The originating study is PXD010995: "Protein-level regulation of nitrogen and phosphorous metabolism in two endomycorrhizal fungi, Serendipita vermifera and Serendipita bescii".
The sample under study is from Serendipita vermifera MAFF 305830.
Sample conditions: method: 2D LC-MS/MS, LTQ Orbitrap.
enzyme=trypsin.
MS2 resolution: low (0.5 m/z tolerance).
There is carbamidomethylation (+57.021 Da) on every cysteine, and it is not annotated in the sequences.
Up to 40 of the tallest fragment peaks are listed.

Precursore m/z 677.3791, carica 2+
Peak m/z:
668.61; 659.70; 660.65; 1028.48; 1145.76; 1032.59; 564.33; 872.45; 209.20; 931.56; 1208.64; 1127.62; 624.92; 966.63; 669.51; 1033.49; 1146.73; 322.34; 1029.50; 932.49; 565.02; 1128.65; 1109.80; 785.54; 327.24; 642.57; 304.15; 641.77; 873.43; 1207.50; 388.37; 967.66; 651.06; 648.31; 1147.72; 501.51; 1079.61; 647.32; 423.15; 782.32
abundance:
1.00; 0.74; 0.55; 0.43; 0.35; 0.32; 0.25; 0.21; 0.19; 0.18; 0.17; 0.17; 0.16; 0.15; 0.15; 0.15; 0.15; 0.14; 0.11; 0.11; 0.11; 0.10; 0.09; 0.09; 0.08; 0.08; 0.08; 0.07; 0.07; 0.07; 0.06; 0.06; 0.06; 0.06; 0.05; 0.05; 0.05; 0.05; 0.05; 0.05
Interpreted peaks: 668.61 (parent-H2O^2) | 659.70 (y6) | 1145.76 (y11) | 1032.59 (y10) | 209.20 (b2) | 931.56 (y9) | 1127.62 (y11-H2O) | 966.63 (b10) | 1033.49 (y10 iso1) | 1146.73 (y11 iso1) | 322.34 (b3) | 932.49 (y9 iso1) | 1128.65 (y11-H2O iso1) | 642.57 (y6-NH3) | 304.15 (b3-H2O) | 1207.50 (b12) | 388.37 (y3) | 967.66 (b10 iso1) | 501.51 (y4) | 1079.61 (b11) | 423.15 (b4) | 782.32 (b8)
Match: AHLTGSQSALLQK
Assignment confidence: 99%
Modified residues: none
Elemental formula: C58H100N18O19
Error: +1.8 ppm
Bond coverage: 9 of 12
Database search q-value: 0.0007
From protein: ATP synthase subunit alpha (M408DRAFT_187180, A0A0C2X3P9)
Protein positions: 497-509
Taxon: Serendipita vermifera